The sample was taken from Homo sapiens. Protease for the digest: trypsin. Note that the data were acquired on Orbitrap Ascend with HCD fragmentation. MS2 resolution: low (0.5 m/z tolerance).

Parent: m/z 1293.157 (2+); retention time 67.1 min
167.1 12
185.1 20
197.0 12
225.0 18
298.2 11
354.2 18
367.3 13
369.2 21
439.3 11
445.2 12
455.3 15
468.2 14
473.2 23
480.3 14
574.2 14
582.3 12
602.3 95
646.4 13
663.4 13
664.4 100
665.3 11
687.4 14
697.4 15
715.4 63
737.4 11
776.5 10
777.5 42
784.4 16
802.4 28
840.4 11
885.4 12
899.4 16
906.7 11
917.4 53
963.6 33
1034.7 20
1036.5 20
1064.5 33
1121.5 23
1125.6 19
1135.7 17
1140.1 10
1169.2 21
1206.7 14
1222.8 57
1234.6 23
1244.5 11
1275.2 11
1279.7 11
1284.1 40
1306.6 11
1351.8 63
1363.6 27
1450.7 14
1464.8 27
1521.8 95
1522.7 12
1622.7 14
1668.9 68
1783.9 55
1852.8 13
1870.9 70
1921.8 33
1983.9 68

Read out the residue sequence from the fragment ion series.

Since the precursor at m/z 1293.157 has charge 2+, its neutral mass is 2584.299 Da.

y series from the C-terminal end, starting value H2O + H+ (19.018):
y(n) 185.1: +166.1 = a stretch of undetermined residues
y(n) 298.2: +113.1 = L/I
y(n) 369.2: +71.0 = A
y(n) 664.4: +295.2 = a stretch of undetermined residues
y(n) 777.5: +113.1 = L/I
y(n) 906.7: +129.2 = E
y(n) 963.6: +56.9 = G
y(n) 1034.7: +71.1 = A
y(n) 1135.7: +101.0 = T
y(n) 1222.8: +87.1 = S
y(n) 1351.8: +129.0 = E
y(n) 1464.8: +113.0 = L/I
y(n) 1521.8: +57.0 = G
y(n) 1668.9: +147.1 = F
y(n) 1783.9: +115.0 = D
y(n) 1870.9: +87.0 = S
y(n) 1983.9: +113.0 = L/I
Step from the last y ion to MH+: 601.4 = a stretch of undetermined residues

In the b series, reading runs from the N-terminus and begins at a proton (1.007):
b(n) 473.2: +472.2 = a stretch of undetermined residues
b(n) 602.3: +129.1 = E
b(n) 715.4: +113.1 = L/I
b(n) 802.4: +87.0 = S
b(n) 917.4: +115.0 = D
b(n) 1064.5: +147.1 = F
b(n) 1121.5: +57.0 = G
b(n) 1234.6: +113.1 = L/I
b(n) 1363.6: +129.0 = E
b(n) 1450.7: +87.1 = S
b(n) 1622.7: +172.0 = a gap that fits A + T, or D + G (order open)
b(n) 1921.8: +299.1 = a gap that fits L/I + W (order open)

From these steps alone: <gap 472.2>ELSDFGLESTAGEL<gap 295.2>AL<gap 166.1>. Mass does not tell L from I, so L stands for either.

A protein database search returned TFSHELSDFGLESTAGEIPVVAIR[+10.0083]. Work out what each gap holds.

472.2: TFSH, 472.207 by calculation
295.2: PVV, 295.190 by calculation
166.1: R[+10.0083], 166.109 by calculation
Peptide mass: 2584.305 Da (calculated).

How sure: confident
Fragment ions: 185.1 y1; 298.2 y2; 369.2 y3; 664.4 y6; 777.5 y7; 906.7 y8; 963.6 y9; 1034.7 y10; 1135.7 y11; 1222.8 y12; 1351.8 y13; 1464.8 y14; 1521.8 y15; 1668.9 y16; 1783.9 y17; 1870.9 y18; 1983.9 y19; 1125.6 y21^2; 1169.2 y22^2; 473.2 b4; 602.3 b5; 715.4 b6; 802.4 b7; 917.4 b8; 1064.5 b9; 1121.5 b10; 1234.6 b11; 1363.6 b12; 1450.7 b13; 776.5 b14^2; 1622.7 b15; 840.4 b16^2; 1921.8 b18; 167.1 y1-H2O; 646.4 y6-H2O; 455.3 b4-H2O; 697.4 b6-H2O; 784.4 b7-H2O; 899.4 b8-H2O; 445.2 a4; 574.2 a5; 687.4 a6; 1036.5 a9; 1284.1 prec-H2O^2; 665.3 y6+i; 1522.7 y15+i